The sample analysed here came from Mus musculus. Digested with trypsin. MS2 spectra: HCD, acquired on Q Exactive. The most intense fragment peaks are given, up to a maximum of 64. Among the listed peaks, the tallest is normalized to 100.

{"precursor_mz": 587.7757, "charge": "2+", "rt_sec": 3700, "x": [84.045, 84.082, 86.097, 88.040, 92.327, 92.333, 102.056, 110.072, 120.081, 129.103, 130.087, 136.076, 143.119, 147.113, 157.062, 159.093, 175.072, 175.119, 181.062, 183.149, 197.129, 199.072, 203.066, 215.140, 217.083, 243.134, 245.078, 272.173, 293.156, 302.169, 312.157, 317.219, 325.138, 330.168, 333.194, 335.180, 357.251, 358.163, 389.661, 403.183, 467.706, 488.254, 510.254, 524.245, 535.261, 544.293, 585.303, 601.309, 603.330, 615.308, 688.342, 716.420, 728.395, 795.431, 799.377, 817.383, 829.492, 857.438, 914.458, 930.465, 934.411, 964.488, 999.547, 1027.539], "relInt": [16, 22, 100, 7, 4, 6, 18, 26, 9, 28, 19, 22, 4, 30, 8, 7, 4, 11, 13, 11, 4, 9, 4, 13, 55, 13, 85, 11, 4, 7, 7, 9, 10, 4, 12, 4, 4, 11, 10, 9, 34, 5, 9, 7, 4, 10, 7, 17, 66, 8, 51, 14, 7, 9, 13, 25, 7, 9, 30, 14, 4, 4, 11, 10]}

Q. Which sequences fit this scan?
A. DELESGPNWK (confidence 99%)

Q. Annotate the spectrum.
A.
84.045: Imm-E-H2O
84.082: Imm-K-NH3
86.097: Imm-L/I
88.040: a1+
102.056: Imm-E
129.103: y1-H2O+
130.087: y1-NH3+
147.113: y1+
159.093: Imm-W
215.140: int EL-CO
217.083: a2+
243.134: int EL
245.078: b2+
330.168: a3+
333.194: y2+
358.163: b3+
544.293: y4+
601.309: y5+
688.342: y6+
799.377: y7-H2O+
817.383: y7+
930.465: y8+
Apparently also in the isolation window: RDELTLEGIK (2+, m/z 587.33): y3+ 317.219, b5+ 615.308, b6+ 728.395, b7+ 857.438, b8+ 914.458, b9+ 1027.539